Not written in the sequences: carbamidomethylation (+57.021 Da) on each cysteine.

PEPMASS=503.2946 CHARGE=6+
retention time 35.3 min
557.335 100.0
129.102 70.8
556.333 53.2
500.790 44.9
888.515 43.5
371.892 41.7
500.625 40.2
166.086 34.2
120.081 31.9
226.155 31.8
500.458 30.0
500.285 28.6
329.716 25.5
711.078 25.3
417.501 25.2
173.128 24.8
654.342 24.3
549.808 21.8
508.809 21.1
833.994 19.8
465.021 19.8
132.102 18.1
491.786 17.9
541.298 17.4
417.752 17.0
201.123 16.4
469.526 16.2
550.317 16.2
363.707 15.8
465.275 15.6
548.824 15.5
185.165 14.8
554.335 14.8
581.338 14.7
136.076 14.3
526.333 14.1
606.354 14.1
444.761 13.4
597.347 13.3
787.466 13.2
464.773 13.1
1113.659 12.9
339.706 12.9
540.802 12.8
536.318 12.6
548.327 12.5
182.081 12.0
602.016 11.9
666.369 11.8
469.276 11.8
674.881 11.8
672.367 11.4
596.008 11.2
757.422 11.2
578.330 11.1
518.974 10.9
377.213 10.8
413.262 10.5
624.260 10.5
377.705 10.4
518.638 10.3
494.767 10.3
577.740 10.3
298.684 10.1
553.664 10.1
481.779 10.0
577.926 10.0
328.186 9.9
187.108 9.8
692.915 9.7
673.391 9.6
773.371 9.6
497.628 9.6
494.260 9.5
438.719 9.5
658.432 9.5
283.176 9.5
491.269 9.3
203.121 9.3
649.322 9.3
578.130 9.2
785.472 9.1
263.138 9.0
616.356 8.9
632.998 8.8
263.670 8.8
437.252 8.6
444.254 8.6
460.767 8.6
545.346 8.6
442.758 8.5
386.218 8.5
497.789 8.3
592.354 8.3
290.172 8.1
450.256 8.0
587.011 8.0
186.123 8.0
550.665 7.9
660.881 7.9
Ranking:
  QRKQMVIDVLHPGKATVPKTEIREKL	confident
Elemental formula: C133H232N40O37S | Mass error: +0.6 ppm | Share of listed intensity explained: 55% | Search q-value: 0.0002 | Protein match: Small ribosomal subunit protein eS24 (RPS24, P62847) | Location: 19-44 | Taxon: Homo sapiens | Residues the ladder does not order: Q1-K3, Q4-M5, D8-V9, G13-K14, A15-V17, R23-K25
Fragment matches:
- 132.10: y1
- 545.35: y4
- 658.43: y5
- 329.72: y5++
- 787.47: y6
- 888.52: y7
- 444.76: y7++
- 508.81: y8++
- 1113.66: y9
- 557.34: y9++
- 371.89: y9+++
- 692.92: y12++
- 785.47: y14++
- 833.99: y15++
- 556.33: y15+++
- 602.02: y16+++
- 711.08: y19+++
- 413.26: b3
- 672.37: b5
- 386.22: b6++
- 442.76: b7++
- 549.81: b9++
- 606.35: b10++
- 674.88: b11++
- 450.26: b11+++
- 548.33: y9-H2O++
- 548.82: y9-NH3++
- 654.34: b5-H2O
- 377.21: b6-H2O++
- 377.71: b6-NH3++
- 491.27: b8-H2O++
- 540.80: b9-H2O++
- 541.30: b9-NH3++
- 597.35: b10-H2O++
- 666.37: b11-NH3++
- 500.46: prec-NH3^6
- 173.13: internal-TV-CO
- 186.12: internal-GK
- 201.12: internal-TV
- 226.16: internal-PK
- 283.18: internal-PGK
- 328.19: internal-VID
- 500.29: internal-TEIR
- 500.63: prec-NH3^6 iso1
- 500.79: prec-NH3^6 iso2

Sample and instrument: The sample derives from Homo sapiens. Recorded for this sample: strain: HEK 293T; extract: chymotrypsin digest. Proteins were subjected to digestion with chymotrypsin. The fragmentation method was HCD, and the measurements were made on Q Exactive.